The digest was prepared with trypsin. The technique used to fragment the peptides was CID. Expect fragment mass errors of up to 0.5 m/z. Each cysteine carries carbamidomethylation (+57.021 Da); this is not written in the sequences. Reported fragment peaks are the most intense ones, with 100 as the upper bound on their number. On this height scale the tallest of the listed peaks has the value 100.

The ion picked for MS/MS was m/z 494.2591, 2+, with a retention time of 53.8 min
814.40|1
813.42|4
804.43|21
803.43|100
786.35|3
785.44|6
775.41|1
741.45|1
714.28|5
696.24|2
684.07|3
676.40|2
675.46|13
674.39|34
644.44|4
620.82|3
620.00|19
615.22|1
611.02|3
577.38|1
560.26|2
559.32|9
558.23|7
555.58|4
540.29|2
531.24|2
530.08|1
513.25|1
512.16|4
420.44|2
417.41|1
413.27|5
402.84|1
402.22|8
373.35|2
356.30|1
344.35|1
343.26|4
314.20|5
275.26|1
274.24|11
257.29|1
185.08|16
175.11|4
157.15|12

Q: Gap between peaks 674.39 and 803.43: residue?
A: Difference 129.04, in line with glutamate (E) (residue mass 129.04).

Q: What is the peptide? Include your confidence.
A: AIEDEGVVR (99%)

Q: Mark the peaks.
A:
803.43 y7+
674.39 y6+
804.43 y7+ isotope
185.08 b2+
675.46 y6+ isotope
157.15 a2+ or y1-H2O+
274.24 y2+
559.32 y5+
402.22 y7++
558.23 b5+
714.28 b7+
314.20 b3+
413.27 y4-NH3+
175.11 y1+
813.42 b8+
560.26 y5+ isotope
814.40 b8+ isotope
615.22 b6+

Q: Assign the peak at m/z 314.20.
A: The signal at m/z 314.20 corresponds to b3+, namely the first 3 residues (AIE), charge 1+.

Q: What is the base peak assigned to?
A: The identity of the m/z 803.43 peak is y7+: the last 7 residues (EDEGVVR), charge 1+.